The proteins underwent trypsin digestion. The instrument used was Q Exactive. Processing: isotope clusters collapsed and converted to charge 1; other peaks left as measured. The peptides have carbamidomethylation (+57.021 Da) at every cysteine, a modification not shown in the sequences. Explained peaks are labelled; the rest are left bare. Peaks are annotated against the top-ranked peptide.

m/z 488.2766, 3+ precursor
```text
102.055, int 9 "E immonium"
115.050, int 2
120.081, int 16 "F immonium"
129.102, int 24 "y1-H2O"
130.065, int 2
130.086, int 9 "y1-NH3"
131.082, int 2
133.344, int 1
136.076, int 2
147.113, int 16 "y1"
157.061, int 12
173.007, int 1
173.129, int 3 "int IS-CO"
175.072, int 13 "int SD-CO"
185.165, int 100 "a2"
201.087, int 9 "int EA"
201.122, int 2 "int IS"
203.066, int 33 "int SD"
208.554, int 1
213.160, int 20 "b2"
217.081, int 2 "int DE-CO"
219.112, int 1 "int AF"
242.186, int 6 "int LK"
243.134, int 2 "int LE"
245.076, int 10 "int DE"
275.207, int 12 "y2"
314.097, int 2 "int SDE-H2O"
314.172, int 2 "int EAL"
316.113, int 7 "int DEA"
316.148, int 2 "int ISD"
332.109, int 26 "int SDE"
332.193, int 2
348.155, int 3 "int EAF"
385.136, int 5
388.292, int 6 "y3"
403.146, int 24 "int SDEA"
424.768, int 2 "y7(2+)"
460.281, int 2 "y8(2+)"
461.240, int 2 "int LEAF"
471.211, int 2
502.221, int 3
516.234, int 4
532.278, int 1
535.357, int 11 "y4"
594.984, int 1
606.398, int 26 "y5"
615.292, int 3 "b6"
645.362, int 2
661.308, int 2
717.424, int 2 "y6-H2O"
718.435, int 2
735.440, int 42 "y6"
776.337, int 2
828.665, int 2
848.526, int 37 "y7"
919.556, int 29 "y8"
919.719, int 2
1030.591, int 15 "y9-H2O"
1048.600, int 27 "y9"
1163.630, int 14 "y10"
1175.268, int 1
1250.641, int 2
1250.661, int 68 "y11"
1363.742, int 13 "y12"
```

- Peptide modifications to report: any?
  No, none to report.

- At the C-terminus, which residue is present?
  K, lysine.

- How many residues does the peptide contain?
  13 amino acid residues.

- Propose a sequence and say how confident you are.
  {"VISDEALEAFLKK": "firm"}

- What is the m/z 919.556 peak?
  It is y8 at m/z 919.556: the last 8 residues (ALEAFLKK), charge 1+.

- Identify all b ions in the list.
  b2 and b6.

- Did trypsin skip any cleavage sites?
  Missed cleavage count: 1; located after K12.

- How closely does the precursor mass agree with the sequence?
  Computed m/z 488.2766, giving +0.1 ppm error.